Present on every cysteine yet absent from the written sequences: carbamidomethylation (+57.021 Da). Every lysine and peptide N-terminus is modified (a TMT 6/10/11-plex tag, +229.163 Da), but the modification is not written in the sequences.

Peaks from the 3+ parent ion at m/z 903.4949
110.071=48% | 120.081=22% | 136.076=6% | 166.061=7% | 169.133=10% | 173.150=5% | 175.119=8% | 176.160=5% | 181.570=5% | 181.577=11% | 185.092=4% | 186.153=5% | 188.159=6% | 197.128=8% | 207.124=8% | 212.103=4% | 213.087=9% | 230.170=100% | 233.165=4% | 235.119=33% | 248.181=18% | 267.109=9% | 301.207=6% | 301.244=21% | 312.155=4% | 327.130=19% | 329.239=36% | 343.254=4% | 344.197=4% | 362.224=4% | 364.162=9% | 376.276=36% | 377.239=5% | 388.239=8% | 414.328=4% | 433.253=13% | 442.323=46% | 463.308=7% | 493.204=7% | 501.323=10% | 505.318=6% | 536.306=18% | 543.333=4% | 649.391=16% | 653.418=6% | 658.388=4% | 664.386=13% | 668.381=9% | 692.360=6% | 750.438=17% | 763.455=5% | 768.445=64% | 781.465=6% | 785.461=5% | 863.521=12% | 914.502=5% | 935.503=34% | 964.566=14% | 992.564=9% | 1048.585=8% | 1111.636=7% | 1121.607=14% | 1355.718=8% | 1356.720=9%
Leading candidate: VLPNDPVFLEPHEELTLCK (very high)
Mods: only the fixed ones
Molecular formula: C118[13C]8H200N26[15N]2O35S
Error: -1.2 ppm
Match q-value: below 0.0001
From protein: Cyclin-H (Ccnh, Q61458)
Location: 40-58
Precursor neutral mass: 2707.463 Da
Residues whose order the peaks leave open: P3-N4, P6-V7, L9-E10, P11-H12
Fragment matches: cleaved tag = 230.170; b5 = 768.445; imm H = 110.071; b2 = 442.323; y1 = 376.276; b1 = 329.239; int. PH = 235.119; imm F = 120.081; a1 = 301.244; int. PND = 327.130; y2 = 536.306; y4 = 750.438; y3 = 649.391; b7 = 964.566; y7 = 1121.607; y5 = 863.521; int. PV-CO = 169.133; y6 = 992.564; int. DP = 213.087; int. HE = 267.109; y9 13C = 1356.720; int. EPH = 364.162; int. PH-CO = 207.124; y9 = 1355.718; int. PV = 197.128; int. EPHE = 493.204; b8 = 1111.636; b4 = 653.418; int. PN = 212.103; a2 = 414.328; int. DPV = 312.155; int. PVF = 344.197; int. DP-CO = 185.092

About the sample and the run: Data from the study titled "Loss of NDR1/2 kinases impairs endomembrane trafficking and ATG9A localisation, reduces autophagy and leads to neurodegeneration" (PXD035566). Species sampled: Mus musculus. Experimental condition: strain: C57BL/6J background; material: hippocampus; time: postnatal day 20; extract: total proteome (phospho-enrichment flow-through), high-pH reversed-phase fraction; tmt mix: 5 control and 5 Ndr1/2 double knockout hippocampi; fraction: high-pH fraction 4. The digesting enzyme was trypsin. The instrument in this experiment was Orbitrap Eclipse; ions were fragmented by HCD.